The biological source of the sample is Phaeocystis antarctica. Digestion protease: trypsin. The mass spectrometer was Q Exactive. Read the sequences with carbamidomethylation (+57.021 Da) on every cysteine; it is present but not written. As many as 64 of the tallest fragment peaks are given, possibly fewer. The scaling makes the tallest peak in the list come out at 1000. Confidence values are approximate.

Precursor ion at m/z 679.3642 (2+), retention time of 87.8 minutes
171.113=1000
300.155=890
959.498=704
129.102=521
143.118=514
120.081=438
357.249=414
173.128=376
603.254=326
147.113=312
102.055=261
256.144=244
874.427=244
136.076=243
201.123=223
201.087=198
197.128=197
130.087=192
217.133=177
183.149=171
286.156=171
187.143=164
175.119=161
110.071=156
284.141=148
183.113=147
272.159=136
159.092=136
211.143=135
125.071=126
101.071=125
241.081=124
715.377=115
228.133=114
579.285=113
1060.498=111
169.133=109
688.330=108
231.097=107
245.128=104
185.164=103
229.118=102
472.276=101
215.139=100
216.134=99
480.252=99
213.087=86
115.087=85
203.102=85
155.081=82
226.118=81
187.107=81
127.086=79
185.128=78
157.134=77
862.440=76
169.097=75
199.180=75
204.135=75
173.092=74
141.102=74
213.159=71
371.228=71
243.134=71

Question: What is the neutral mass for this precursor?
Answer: 1356.714 Da, where the mass equals 2 times (m/z − 1.00728).

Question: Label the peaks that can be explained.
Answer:
y1: 147.11
y3: 357.25
y4: 472.28
y6: 715.38
y7: 862.44
y8: 959.50
y8++: 480.25
b2: 171.11
b3: 300.16
y1-H2O: 129.10
y1-NH3: 130.09
a2: 143.12
a3: 272.16
internal VP-CO: 169.13
internal AE-CO: 173.09
internal PI-CO: 183.15
internal VP: 197.13
internal AE: 201.09
internal EV-CO: 201.12
internal PI: 211.14
internal DP: 213.09
internal PF-CO: 217.13
internal EV: 229.12
internal PF: 245.13
internal PFGWD: 603.25
Imm-E: 102.06
Imm-F: 120.08
Imm-W: 159.09

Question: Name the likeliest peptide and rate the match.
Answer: VAEVPFGWDPIK - 0.99